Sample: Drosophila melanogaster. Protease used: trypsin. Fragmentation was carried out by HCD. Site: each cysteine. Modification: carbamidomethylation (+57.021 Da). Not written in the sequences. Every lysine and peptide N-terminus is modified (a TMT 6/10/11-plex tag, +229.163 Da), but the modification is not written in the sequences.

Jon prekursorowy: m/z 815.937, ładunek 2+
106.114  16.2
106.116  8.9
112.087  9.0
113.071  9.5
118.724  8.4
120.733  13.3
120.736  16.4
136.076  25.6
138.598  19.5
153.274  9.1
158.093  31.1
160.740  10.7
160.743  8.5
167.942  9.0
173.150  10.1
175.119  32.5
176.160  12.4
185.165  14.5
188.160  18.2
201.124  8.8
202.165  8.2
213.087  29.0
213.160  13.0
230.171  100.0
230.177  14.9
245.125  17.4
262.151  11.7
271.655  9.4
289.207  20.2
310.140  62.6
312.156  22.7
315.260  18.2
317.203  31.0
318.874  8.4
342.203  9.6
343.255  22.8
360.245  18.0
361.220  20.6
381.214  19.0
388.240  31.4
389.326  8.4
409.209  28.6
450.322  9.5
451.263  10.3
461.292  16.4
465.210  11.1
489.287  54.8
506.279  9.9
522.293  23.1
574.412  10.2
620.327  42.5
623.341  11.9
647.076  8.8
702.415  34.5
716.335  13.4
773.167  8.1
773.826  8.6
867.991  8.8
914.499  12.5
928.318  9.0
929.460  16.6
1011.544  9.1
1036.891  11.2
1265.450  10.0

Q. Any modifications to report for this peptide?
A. None to report.

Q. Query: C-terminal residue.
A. Arginine, written R.

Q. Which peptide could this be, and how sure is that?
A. SATMPPDVLEVSR [near certain, 99%]

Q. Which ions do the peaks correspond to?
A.
- y1 +R, 175.119
- y2 +S, 262.151
- y3 +V, 361.220
- y6 +VLE, 702.415
- y8 +PD, 914.499
- y9 +P, 1011.544
- y9++, 506.279
- b1 +S, 317.203
- b2 +A, 388.240
- b3 +T, 489.287
- b4 +M, 620.327
- b7 +PPD, 929.460
- y1-NH3, 158.093
- y2-NH3, 245.125
- a1, 289.207
- a2, 360.245
- a3, 461.292
- int. PPD, 310.140
- int. PDV, 312.156
- int. VLE, 342.203
- int. PPDV, 409.209
- int. PPDVL, 522.293
- Imm-R-NH3, 112.087
- whole tag, 230.171